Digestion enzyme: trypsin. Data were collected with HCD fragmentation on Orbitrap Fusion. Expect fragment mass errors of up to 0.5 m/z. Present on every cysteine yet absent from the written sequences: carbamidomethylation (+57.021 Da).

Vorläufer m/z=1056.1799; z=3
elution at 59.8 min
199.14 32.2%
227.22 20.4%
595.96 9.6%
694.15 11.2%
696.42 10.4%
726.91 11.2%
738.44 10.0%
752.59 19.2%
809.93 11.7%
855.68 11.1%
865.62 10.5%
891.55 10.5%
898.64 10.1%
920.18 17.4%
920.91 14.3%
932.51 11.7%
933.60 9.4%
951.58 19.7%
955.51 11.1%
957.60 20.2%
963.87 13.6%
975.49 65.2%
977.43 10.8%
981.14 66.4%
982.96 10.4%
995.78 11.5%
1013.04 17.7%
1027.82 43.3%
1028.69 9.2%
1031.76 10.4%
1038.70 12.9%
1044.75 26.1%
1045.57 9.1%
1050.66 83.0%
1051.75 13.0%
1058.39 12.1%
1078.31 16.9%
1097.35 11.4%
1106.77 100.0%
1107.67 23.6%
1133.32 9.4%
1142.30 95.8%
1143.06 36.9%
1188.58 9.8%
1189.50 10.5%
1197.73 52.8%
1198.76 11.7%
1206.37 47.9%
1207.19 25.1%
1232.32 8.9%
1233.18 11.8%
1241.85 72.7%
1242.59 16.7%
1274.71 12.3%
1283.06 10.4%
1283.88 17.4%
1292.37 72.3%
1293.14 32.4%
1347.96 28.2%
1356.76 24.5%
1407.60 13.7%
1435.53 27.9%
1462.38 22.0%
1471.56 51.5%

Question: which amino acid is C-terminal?
K (lysine).

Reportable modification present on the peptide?
None to report.

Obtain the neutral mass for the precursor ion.
Neutral mass = 3 × (m/z − 1.00728) = 3165.518 Da.

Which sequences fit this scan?
LLAGTQTAQAGTSQGYDHTRDEGGFWASLK
Confidence: 99%

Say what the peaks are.
  865.62 y8
  752.59 y13(2+)
  809.93 y14(2+) +D
  891.55 y15(2+) +Y
  920.18 y16(2+) +G
  1027.82 y18(2+) +SQ
  1106.77 y20(2+) +GT
  1142.30 y21(2+) +A
  1206.37 y22(2+) +Q
  1241.85 y23(2+) +A
  1292.37 y24(2+) +T
  1435.53 y27(2+) +GTQ
  981.14 y28(3+) +A
  227.22 b2 +LL
  955.51 b10
  951.58 b19(2+)
  977.43 y9-NH3
  199.14 a2
  738.44 b8-H2O or y20(3+)
  1078.31 y19(2+) or b21-H2O(2+)

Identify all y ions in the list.
y8, y13, y14, y15, y16, y18, y20, y21, y22, y23, y24, y27 and y28.

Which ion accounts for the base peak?
It is y20(2+) at m/z 1106.77: the last 20 residues (GTSQGYDHTRDEGGFWASLK), charge 2+.